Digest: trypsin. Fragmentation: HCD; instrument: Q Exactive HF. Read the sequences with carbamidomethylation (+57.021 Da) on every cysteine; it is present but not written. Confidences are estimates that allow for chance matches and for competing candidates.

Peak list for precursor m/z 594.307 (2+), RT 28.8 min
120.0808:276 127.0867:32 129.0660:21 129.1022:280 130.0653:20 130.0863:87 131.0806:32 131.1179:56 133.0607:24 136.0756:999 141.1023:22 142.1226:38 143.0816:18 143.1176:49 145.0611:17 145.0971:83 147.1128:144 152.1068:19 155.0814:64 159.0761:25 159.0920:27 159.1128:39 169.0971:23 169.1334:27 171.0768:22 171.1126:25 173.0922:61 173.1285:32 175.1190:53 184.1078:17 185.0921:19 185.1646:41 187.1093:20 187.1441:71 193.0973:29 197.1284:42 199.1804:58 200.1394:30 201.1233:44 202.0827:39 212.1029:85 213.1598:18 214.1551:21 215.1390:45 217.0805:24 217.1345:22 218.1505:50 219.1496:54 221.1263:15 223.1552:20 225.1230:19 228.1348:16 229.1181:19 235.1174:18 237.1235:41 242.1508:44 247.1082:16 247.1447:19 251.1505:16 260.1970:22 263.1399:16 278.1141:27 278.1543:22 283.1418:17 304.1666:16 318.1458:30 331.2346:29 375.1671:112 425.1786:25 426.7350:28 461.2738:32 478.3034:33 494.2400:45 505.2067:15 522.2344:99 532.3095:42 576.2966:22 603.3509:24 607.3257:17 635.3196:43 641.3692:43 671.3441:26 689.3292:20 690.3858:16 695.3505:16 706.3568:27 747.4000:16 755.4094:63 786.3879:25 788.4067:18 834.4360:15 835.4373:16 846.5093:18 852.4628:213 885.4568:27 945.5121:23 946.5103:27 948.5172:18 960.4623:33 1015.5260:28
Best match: ATYPNYFIAK
P(correct): 0.99
Chemical formula: C58H82N12O15
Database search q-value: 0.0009
Measured neutral mass: 1186.599 Da
Order taken from the database: A1-T2
Fragment matches: imm Y (136.0756), y1-H2O (129.1022), imm F (120.0808), y7 (852.4628), y1 (147.1128), int(YPN) (375.1671), int(PNYF) (522.2344), y1-NH3 (130.0863), int(PN) (212.1029), a2 (145.0971), b2-H2O (155.0814), y6 (755.4094), b2 (173.0922), y2 (218.1505), y2-NH3 (201.1233), int(PNYFI) (635.3196), y5 (641.3692), y4 (478.3034), y4-NH3 (461.2738), b3-H2O (318.1458), y2-H2O (200.1394), y3 (331.2346), y8 (1015.5260), y7²⁺ (426.7350), int(PNYFIA) (706.3568), int(NY) (278.1141), int(PN-CO) (184.1078), y7-NH3 (835.4373)